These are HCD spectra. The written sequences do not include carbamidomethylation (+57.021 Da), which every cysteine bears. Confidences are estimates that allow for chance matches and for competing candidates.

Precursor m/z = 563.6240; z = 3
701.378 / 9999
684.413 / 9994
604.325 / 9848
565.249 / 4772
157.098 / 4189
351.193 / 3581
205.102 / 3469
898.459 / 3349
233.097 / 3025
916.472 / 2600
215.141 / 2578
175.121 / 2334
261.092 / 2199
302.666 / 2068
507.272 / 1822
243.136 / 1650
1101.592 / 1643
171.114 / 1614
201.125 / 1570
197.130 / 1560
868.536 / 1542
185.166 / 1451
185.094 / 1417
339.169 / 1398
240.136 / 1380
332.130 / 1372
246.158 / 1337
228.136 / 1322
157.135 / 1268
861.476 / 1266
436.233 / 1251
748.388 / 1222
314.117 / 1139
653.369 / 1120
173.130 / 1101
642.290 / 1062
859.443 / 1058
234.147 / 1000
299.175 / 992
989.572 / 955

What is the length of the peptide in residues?
17 residues.

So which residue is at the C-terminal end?
R (arginine).

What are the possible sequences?
TMEGIGAIGGTPPAFNR
Estimated probability: 99%

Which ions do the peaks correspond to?
internal GI at 171.114; y1+ at 175.121; a2+ at 205.102; internal GIG at 228.136; b2+ at 233.097; internal ME at 261.092; internal GIGA at 299.175; y5++ at 302.666; y6++ at 351.193; y3+ at 436.233; y4+ at 507.272; y5+ at 604.325; y6+ at 701.378; y8+ at 859.443; y9-H2O+ at 898.459; y9+ at 916.472